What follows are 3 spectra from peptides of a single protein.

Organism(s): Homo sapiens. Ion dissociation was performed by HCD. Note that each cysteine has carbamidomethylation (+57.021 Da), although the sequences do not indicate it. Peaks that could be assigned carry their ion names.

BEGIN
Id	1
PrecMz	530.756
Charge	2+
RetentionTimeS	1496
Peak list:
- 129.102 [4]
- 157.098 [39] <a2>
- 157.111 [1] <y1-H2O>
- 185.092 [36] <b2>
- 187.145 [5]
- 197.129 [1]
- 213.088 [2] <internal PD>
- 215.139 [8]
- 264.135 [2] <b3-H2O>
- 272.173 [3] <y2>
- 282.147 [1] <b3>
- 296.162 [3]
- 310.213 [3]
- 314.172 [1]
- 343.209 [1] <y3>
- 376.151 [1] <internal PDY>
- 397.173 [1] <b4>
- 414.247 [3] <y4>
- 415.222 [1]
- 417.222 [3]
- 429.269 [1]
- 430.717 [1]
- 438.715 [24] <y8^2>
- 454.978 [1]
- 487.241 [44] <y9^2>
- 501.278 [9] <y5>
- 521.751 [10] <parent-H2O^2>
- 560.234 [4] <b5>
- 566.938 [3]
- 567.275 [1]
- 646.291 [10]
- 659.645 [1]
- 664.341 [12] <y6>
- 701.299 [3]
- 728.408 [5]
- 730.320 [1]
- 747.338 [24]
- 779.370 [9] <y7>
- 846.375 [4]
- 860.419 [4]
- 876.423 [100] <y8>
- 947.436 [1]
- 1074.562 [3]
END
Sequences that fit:
#1 SPPDYSAAPR (very high, 99%)

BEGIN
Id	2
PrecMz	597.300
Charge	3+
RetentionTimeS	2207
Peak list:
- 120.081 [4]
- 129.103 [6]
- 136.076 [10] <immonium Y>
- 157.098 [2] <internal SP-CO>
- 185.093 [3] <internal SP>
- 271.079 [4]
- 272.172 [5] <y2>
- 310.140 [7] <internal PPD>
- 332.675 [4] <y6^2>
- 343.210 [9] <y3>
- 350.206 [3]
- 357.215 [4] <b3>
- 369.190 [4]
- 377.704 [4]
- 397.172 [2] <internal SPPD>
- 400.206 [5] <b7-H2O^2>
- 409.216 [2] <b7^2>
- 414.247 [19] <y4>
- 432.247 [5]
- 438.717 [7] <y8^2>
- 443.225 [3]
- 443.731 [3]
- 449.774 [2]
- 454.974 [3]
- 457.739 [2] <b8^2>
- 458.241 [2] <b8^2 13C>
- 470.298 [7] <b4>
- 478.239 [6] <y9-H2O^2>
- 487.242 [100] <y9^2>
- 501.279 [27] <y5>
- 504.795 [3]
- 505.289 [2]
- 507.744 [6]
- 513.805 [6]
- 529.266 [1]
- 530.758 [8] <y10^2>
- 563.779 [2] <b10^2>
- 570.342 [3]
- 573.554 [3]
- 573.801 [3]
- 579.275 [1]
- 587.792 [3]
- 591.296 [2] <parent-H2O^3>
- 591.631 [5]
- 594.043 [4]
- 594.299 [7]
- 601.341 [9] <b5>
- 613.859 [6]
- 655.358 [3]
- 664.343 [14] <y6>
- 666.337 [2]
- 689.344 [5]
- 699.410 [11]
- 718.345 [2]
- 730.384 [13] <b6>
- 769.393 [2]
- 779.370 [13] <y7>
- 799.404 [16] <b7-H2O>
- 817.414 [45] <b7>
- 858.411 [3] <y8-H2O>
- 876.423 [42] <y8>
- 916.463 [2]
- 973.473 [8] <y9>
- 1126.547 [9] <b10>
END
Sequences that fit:
#1 KEVLMESPPDYSAAPR (very high, 99%)

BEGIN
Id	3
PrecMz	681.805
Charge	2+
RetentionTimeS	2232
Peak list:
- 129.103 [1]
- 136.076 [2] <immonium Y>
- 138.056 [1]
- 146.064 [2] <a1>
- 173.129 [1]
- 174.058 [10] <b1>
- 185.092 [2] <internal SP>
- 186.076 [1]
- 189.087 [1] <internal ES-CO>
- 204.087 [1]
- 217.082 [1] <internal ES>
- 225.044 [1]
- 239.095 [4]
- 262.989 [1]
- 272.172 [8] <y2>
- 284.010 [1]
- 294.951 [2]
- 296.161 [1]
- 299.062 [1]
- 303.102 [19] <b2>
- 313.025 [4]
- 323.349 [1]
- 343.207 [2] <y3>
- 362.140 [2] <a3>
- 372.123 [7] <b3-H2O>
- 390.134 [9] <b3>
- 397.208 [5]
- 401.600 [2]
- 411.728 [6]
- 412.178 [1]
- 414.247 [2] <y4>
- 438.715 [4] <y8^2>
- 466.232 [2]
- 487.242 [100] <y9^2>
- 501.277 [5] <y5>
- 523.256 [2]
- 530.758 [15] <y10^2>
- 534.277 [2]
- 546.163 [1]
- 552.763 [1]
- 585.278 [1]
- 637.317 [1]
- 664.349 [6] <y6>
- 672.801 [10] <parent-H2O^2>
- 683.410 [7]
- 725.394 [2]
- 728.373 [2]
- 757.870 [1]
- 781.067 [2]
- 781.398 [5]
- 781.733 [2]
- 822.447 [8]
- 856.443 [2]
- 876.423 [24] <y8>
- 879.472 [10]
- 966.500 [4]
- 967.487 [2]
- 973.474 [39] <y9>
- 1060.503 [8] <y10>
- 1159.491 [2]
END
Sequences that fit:
#1 (ac)-MESPPDYSAAPR (very high, 99%)

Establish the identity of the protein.
Surfactant protein C (SFTPC, P11686).

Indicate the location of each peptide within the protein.
KEVLMESPPDYSAAPR (6-21), MESPPDYSAAPR (10-21), SPPDYSAAPR (12-21).

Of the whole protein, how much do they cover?
Sequence coverage: 16/197 residues, 8%.